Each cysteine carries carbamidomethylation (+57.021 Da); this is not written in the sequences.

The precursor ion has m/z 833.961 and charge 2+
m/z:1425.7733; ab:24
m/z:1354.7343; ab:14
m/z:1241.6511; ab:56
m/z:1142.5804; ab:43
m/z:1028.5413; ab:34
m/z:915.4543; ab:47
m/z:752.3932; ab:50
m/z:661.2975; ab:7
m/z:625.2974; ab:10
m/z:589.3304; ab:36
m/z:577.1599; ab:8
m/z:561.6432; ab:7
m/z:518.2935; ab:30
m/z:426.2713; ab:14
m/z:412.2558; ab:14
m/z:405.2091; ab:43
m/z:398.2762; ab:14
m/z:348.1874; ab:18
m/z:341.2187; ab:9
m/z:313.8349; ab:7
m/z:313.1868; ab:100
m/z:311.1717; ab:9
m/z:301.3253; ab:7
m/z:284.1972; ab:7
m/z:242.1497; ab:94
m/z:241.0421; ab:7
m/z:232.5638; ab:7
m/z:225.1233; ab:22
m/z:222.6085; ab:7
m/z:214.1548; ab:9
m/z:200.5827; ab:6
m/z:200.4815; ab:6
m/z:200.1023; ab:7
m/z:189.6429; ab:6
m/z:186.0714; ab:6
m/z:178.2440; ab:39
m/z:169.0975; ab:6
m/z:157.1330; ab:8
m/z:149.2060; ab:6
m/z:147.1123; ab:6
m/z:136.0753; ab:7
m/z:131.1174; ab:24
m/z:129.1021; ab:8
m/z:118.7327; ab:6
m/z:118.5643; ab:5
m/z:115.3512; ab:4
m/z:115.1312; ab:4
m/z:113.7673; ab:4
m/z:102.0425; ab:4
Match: LQAIVNLYYALGGGSK 99%
Formula: C77H123N19O22
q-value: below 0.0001
Order not shown by the fragments: L1-Q2, G13-S15
Peak assignments: 147.1123 = y1; 348.1874 = y4; 405.2091 = y5; 518.2935 = y6; 589.3304 = y7; 752.3932 = y8; 915.4543 = y9; 1028.5413 = y10; 1142.5804 = y11; 1241.6511 = y12; 1354.7343 = y13; 1425.7733 = y14; 242.1497 = b2; 313.1868 = b3; 426.2713 = b4; 129.1021 = y1-H2O; 225.1233 = b2-NH3; 214.1548 = a2; 398.2762 = a4; 200.1023 = QA internal; 284.1972 = AIV internal; 412.2558 = QAIV internal; 136.0753 = immonium Y

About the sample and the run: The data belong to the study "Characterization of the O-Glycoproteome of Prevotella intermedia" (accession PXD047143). Organism(s): Prevotella intermedia ATCC 25611 = DSM 20706. Recorded for this sample: strain: ATCC 25611. The digest was prepared with trypsin. MS instrument: Orbitrap Fusion Lumos.